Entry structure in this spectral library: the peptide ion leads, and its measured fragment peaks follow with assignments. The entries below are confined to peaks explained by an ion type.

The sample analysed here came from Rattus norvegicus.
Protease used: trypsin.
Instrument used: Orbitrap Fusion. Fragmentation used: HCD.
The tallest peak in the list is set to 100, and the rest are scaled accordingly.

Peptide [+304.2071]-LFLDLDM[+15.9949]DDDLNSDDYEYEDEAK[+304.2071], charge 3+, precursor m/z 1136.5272
[793.478]=100 b4
[451.320]=74 y1
[418.299]=69 b1
[522.357]=47 y2
[565.367]=42 b2
[766.427]=39 y4
[895.468]=36 y5
[1058.532]=31 y6
[906.562]=31 b5
[305.214]=27 intact tag
[1021.588]=26 b6
[651.401]=21 y3
[678.451]=19 b3
[390.303]=18 a1
[136.076]=14 imm(Y)
[293.114]=14 internal YE
[1334.676]=11 b9-CH4SO
[877.458]=11 y5-H2O
Confidence: 90%

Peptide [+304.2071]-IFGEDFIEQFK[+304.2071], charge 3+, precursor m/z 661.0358
[866.458]=100 b5
[120.081]=67 imm(F)
[451.320]=67 y1
[598.388]=46 y2
[418.298]=41 b1
[1013.525]=38 b6
[565.367]=19 b2
[305.214]=14 intact tag
[726.447]=12 y3
[240.098]=12 internal EQ-H2O
[855.489]=12 y4
[751.431]=11 b4
[985.531]=11 a6
[709.420]=11 y3-NH3
[390.304]=10 a1
[622.388]=9 b3
[449.167]=6 internal FGED
[243.134]=5 internal IE
[302.098]=5 internal GED
[1126.610]=5 b7
[299.698]=4 y2++
[187.071]=4 internal GE
[837.478]=4 y4-H2O
[215.139]=3 internal IE-CO
[258.108]=3 internal EQ
[245.077]=2 internal ED
[708.436]=2 y3-H2O
Confidence: 99%

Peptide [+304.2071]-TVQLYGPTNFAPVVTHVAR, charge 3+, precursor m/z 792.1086
[878.520]=100 y8
[633.389]=84 b3
[746.473]=68 b4
[909.536]=36 b5
[136.076]=32 imm(Y)
[949.558]=29 y9
[505.331]=29 b2
[966.557]=26 b6
[175.119]=24 y1
[406.262]=23 b1
[682.399]=20 y6
[305.215]=20 intact tag
[583.331]=17 y5
[1096.626]=16 y10
[313.151]=13 internal PTN
[718.477]=13 a4
[120.081]=12 imm(F)
[197.128]=10 internal PV
[881.541]=10 a5
[482.283]=9 y4
[169.134]=9 internal PV-CO
[345.225]=8 y3
[338.182]=8 internal VTH
[1210.667]=8 y11
[460.219]=7 internal PTNF
Confidence: 99%